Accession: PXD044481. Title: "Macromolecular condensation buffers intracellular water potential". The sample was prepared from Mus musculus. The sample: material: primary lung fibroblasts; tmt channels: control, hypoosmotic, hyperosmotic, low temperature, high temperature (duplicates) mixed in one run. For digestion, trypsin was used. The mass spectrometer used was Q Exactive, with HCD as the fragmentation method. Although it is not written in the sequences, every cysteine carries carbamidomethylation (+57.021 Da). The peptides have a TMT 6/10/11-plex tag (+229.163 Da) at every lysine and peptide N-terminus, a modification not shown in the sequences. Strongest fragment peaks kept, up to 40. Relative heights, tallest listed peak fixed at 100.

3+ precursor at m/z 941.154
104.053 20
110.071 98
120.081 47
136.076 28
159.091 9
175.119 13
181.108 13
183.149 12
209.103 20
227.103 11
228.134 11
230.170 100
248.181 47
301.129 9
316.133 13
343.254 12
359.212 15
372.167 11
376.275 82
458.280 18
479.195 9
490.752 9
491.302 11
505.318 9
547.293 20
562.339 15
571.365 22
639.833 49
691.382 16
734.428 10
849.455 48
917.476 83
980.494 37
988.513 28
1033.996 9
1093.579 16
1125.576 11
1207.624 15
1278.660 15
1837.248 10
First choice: EVIYDMLNALAAYHAPEEADK [99%]
Formula: C121[13C]8H199N27[15N]2O39S | Explained intensity: 74% | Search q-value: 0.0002 | From protein: E3 ubiquitin-protein ligase HUWE1 (Huwe1, Q7TMY8) | Protein positions: 1944-1964 | Species: Mus musculus | Measured neutral mass: 2820.440 Da
Identified fragments: 376.28 -> y1, 491.30 -> y2, 562.34 -> y3, 691.38 -> y4, 917.48 -> y6, 988.51 -> y7, 1125.58 -> y8, 359.21 -> b1, 458.28 -> b2, 571.37 -> b3, 734.43 -> b4, 849.46 -> b5, 980.49 -> b6, 1093.58 -> b7, 1207.62 -> b8, 1278.66 -> b9, 181.11 -> internal HA-CO, 209.10 -> internal HA, 227.10 -> internal PE, 228.13 -> internal LN, 301.13 -> internal YH, 372.17 -> internal AYH, 104.05 -> immonium M, 110.07 -> immonium H, 136.08 -> immonium Y, 230.17 -> intact tag